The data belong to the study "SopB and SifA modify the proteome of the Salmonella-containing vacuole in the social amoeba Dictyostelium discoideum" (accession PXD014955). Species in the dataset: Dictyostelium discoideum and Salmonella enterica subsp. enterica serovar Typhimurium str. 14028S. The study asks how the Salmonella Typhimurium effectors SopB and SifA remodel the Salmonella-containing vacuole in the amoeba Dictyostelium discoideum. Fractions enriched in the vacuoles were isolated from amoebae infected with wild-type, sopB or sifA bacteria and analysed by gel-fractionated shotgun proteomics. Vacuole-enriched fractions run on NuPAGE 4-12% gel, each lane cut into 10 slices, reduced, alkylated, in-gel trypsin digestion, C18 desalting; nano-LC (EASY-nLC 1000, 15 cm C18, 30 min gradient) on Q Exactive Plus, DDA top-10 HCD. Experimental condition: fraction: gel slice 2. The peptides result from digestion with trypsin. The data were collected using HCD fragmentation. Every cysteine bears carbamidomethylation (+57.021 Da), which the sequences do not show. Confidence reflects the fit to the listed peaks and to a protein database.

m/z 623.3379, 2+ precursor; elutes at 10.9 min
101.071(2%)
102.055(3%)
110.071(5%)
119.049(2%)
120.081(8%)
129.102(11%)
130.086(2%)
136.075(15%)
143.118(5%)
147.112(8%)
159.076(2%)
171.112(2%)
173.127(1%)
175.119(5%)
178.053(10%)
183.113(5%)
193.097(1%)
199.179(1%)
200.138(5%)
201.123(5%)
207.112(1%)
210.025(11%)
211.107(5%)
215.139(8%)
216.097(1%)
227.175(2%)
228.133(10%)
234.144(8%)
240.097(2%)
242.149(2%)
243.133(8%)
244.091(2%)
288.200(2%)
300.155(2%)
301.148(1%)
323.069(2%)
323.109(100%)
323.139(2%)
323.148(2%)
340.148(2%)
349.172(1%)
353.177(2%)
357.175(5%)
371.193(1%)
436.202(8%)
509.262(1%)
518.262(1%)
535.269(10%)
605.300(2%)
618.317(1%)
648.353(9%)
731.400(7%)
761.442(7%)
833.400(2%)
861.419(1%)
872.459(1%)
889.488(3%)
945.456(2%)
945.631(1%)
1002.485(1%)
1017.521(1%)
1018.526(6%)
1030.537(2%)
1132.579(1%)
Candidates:
  LNEQLIVSDSK | 99%
Precursor mass error: +0.0 ppm; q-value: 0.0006; Source protein: Nucleolar protein 58 (nop58, Q55FI4); Residues: 86-96; Protein's organism: Dictyostelium discoideum; Observed mass: 1244.661 Da
Identified fragments: y1 (147.112) | y2 (234.144) | y3 (349.172) | y4 (436.202) | y5 (535.269) | y6 (648.353) | y7 (761.442) | y8 (889.488) | y10 (1132.579) | b2 (228.133) | b3 (357.175) | y1-H2O (129.102) | y1-NH3 (130.086) | b2-NH3 (211.107) | b3-NH3 (340.148) | a2 (200.138) | internal EQL (371.193) | imm Q (101.071) | imm E (102.055)